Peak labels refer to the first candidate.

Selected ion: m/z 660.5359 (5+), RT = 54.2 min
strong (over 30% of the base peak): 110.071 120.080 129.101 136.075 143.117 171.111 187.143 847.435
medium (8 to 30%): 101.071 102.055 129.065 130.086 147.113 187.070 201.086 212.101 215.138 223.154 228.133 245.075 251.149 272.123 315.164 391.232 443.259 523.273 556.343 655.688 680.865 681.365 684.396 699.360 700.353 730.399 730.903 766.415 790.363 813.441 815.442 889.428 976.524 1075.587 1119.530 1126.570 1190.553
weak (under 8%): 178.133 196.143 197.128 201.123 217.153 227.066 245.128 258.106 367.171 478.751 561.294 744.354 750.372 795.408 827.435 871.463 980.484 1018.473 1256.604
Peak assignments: 101.071 Imm-Q; 102.055 Imm-E; 110.071 Imm-H; 129.101 y(1)-H2O; 130.086 y(1)-NH3; 136.075 Imm-Y; 147.113 y(1); 228.133 internal GGI; 258.106 internal AGE; 315.164 internal TNV; 367.171 internal TQH; 443.259 b(4); 556.343 b(5); 561.294 y(4); 684.396 b(7); 790.363 y(6); 813.441 b(8); 815.442 b(17)-H2O++; 889.428 y(7); 1018.473 y(8); 1119.530 y(9); 1190.553 y(10)
Interpretation: KTNVIAGEAGGITQHIGAYQVATEVNDEERK (90%)
PTMs: none | Theoretical neutral mass: 3297.6589 Da | Intensity explained: 39% | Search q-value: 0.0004 | Protein match: Translation initiation factor IF-2 (infB, Q8CJQ8) | Protein positions: 550-580 | Neutral mass: 3297.643 Da | Stretches of unproven order: K1-V4, A6-G7, A9-V21, N26-D27, E28-R30

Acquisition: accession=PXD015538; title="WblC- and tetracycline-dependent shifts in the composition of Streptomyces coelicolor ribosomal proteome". Organism of origin: Streptomyces coelicolor A3(2). Sample details: strain: A3(2); material: 70S ribosome fraction; genotype: wblC deletion mutant; treatment: tetracycline; dose: 0.25 µg/ml; time: 2 h. The digesting enzyme was trypsin. Acquisition: HCD on Q Exactive.